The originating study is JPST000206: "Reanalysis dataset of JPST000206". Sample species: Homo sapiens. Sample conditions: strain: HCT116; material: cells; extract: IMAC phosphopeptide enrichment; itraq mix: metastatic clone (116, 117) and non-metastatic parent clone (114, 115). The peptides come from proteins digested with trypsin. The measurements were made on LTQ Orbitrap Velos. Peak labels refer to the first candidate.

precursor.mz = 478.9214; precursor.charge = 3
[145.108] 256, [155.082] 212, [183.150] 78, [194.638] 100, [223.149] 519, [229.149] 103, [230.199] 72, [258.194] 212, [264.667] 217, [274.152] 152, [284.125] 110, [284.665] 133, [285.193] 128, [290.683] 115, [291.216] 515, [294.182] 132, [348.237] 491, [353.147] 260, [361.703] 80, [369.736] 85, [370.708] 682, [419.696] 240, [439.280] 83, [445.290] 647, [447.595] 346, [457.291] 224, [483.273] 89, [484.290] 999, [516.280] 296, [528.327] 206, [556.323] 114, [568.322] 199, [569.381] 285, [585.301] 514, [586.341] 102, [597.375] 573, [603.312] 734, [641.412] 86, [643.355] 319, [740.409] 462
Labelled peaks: y1 +K(+144.10) (291.22), y2²⁺ +P (194.64), y6²⁺ (419.70), b1 +(+144.10)-I (258.19), b3 +EP (484.29), b4 +I (597.38), y3-H3PO4 (457.29), y3-H3PO4²⁺ (229.15), y5-H3PO4 (643.36), y6-H3PO4 (740.41), y6-H3PO4²⁺ (370.71), a1 (230.20), a4 (569.38), int PG (155.08), int PGE (284.13), cleaved tag (145.11)
Best candidate: (+144.10)-IEPIPGES(+79.97)PK(+144.10) 99%
Modified residues: an iTRAQ 4-plex tag on the N-terminus, phosphorylation on S8 and an iTRAQ 4-plex tag on K10; Formula: C56[13C]6H104N13[15N]2O21P; Theoretical neutral mass: 1433.7411 Da; Precursor mass error: +0.9 ppm; Share of listed intensity explained: 48%; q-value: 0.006; From protein: Eukaryotic translation initiation factor 5B (EIF5B, O60841); Location: 1161-1170; Taxon: Homo sapiens; Residues the ladder does not order: E2-P3, P5-S8